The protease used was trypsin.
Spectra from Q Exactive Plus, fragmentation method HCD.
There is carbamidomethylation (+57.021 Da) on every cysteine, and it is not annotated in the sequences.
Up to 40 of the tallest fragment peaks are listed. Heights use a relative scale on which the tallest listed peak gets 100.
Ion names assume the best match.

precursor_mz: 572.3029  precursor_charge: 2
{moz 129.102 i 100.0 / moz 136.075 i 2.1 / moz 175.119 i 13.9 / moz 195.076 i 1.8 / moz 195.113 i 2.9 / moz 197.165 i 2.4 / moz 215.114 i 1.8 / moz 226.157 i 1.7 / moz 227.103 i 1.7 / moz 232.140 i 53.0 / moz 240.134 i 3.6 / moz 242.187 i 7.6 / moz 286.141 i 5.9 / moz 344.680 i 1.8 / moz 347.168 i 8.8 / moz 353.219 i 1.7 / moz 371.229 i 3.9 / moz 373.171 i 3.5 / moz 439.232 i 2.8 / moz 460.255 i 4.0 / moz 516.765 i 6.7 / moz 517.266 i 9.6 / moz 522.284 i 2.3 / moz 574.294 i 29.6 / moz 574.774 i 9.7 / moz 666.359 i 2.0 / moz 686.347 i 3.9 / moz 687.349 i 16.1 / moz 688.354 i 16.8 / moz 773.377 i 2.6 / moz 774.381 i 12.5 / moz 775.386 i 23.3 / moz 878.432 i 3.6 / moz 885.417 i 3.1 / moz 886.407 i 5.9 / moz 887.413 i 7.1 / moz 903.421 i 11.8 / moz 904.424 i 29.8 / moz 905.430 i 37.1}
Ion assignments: 175.12 (y1); 215.11 (y2-NH3); 232.14 (y2); 242.19 (b2); 286.14 (int. IN[Deamidated]G); 347.17 (y3); 353.22 (b3-H2O); 371.23 (b3); 460.26 (y4); 686.35 (y6); 773.38 (y7)
Best hit: LKESPEIN[Deamidated]GR
Confidence: 0.98
Modifications: deamidation on N8 | Elemental formula: C48H82N14O18 | Theoretical neutral mass: 1142.5932 Da | Mass error: -1.7 ppm | Observed mass: 1142.591 Da